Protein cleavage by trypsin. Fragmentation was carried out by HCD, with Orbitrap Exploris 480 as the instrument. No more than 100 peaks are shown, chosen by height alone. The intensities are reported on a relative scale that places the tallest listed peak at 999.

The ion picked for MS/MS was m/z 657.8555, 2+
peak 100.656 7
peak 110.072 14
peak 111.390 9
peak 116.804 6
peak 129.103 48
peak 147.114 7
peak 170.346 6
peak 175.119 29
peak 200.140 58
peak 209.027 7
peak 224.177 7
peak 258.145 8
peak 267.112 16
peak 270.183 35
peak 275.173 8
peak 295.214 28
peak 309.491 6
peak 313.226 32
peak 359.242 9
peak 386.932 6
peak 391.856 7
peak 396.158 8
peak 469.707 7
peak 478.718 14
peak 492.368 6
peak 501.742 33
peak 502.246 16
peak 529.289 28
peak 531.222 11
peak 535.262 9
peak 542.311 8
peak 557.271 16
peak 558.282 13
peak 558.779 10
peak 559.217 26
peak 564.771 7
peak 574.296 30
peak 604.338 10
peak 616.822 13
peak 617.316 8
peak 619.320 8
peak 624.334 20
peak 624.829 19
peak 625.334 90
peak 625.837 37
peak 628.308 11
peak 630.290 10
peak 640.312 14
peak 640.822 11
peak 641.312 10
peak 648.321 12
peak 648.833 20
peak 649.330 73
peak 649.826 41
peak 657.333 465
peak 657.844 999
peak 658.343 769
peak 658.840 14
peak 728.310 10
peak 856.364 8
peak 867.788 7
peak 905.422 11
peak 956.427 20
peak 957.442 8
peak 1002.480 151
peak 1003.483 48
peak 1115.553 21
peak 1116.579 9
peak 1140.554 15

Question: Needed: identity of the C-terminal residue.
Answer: Lysine (K).

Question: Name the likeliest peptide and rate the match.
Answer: AKLPADDETVQK
Posterior probability: 99%

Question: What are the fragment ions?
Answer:
y1-18	129.103
y1	147.114
b2	200.140
y2-17	258.145
y2	275.173
b3-18	295.214
b3	313.226
y9^2	501.742
y9^2+i	502.246
y10^2	558.282
y10^2+i	558.779
y5	604.338
precursor-18^2	648.833
precursor-17^2	649.330
precursor-17^2+i	649.826
y8	905.422
y9	1002.480
y9+i	1003.483
y10	1115.553